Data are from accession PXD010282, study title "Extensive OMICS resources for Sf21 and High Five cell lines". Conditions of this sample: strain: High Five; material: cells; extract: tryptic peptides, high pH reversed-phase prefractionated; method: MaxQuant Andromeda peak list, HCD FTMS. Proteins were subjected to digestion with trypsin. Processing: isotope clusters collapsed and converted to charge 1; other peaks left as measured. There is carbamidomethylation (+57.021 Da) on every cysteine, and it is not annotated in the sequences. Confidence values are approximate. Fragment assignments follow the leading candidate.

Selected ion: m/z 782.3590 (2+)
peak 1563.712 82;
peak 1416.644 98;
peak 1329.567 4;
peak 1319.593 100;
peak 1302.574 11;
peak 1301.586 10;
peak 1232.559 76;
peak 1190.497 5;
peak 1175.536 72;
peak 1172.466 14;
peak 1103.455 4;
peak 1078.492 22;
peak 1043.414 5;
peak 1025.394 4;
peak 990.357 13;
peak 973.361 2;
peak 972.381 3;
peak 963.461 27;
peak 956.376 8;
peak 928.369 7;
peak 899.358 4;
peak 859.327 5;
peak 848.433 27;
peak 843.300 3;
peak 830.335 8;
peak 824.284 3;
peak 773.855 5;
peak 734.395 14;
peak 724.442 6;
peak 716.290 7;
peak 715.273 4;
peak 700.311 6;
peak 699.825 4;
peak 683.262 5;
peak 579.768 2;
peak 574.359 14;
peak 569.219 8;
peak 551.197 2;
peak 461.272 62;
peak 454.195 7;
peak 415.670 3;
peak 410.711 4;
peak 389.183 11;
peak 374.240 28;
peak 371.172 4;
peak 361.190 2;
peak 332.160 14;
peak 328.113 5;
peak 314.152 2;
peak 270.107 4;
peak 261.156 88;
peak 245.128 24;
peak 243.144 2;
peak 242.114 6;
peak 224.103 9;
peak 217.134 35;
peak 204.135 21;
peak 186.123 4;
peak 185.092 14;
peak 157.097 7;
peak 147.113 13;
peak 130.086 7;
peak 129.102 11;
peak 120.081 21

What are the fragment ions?
120.08: imm(F), 129.10: y1-H2O+, 130.09: y1-NH3+, 147.11: y1+, 157.10: int. PS-CO, 185.09: int. PS, 186.12: y2-H2O+, 204.14: y2+, 217.13: a2+, 224.10: int. PSG-H2O, 242.11: int. PSG, 243.14: y3-H2O+, 245.13: b2+, 261.16: y3+, 270.11: int. GPD, 314.15: b3-H2O+, 328.11: int. PDD, 332.16: b3+, 361.19: a4+, 371.17: b4-H2O+, 374.24: y4+, 389.18: b4+, 454.20: int. PSGPD, 461.27: y5+, 569.22: int. PSGPDD, 574.36: y6+, 699.83: y14-H2O++, 700.31: y14-NH3++, 715.27: int. PDDNCI, 716.29: b7+, 734.40: y7+, 773.86: precursor-NH3++, 830.34: b8+, 848.43: y8+, 963.46: y9+, 990.36: b9+, 1078.49: y10+, 1103.46: b10+, 1172.47: b11-H2O+, 1175.54: y11+, 1232.56: y12+, 1301.59: y13-H2O+, 1302.57: y13-NH3+, 1319.59: y13+, 1416.64: y14+, 1563.71: precursor+

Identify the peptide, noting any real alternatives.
{"FPSGPDDNCISIGGK": 0.99}